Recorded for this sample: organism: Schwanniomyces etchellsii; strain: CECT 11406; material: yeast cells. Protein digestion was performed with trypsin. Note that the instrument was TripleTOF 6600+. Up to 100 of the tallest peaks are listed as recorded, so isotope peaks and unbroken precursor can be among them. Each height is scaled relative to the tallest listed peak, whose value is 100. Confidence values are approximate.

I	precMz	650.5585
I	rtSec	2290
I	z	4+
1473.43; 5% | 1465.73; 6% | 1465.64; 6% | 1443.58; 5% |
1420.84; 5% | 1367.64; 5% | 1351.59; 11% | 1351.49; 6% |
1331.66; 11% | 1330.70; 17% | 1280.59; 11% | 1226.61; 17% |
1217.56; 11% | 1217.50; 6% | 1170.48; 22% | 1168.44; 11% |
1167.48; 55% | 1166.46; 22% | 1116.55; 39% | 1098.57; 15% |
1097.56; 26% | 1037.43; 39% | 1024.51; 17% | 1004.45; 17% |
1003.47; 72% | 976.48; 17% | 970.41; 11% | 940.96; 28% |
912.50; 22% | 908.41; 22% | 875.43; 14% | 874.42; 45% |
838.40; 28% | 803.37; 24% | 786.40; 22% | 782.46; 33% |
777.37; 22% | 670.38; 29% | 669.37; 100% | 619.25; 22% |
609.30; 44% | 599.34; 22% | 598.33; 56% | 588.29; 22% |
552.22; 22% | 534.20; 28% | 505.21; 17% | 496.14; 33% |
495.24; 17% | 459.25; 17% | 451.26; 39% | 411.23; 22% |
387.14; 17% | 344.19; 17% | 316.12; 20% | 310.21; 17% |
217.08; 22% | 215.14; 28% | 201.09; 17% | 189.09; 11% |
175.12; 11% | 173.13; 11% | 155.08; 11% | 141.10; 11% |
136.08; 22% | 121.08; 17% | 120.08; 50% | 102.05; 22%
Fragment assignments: 175.12 y(1) +R, 459.25 y(3) +HF, 588.29 y(4) +E, 803.37 y(6) +TN, 874.42 y(7) +A, 1003.47 y(8) +E, 1116.55 y(9) +L, 609.30 y(10) 2+ +T, 1330.70 y(11) +I, 838.40 y(14) 2+ +MDV, 1024.51 y(18) 2+, 217.08 b(2) +TD, 552.22 b(5) +STF, 1170.48 b(11), 387.14 b(4)-H2O, 1037.43 b(10)-H2O, 189.09 a(2), 619.25 int. PAGFMD, 120.08 immonium F, 875.43 y(7) iso1
Rank 1: TDSTFPAGFMDVITLEATNEHFR [99%]
Elemental formula: C115H171N29O38S | Theoretical neutral mass: 2598.2061 Da | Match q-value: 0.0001 | Measured neutral mass: 2598.205 Da